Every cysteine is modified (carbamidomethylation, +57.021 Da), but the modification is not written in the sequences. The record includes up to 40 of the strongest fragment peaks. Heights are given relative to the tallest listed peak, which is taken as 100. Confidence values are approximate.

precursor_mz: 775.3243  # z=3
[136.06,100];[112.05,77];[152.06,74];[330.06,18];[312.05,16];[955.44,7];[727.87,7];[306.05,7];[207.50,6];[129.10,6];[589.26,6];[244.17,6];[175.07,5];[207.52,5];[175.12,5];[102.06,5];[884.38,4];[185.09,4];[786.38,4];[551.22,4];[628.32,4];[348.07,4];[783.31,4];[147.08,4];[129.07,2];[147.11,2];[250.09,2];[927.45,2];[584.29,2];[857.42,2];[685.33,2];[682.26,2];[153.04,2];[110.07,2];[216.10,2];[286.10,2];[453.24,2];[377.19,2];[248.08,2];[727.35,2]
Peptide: not identified
Neutral mass: 2322.951 Da

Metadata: The sample under study is from Neurospora crassa. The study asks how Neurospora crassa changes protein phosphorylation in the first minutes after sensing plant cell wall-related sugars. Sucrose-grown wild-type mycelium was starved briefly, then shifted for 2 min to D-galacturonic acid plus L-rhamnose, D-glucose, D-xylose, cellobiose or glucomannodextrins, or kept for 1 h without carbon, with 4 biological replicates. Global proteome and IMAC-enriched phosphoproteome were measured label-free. Spectra from Q Exactive.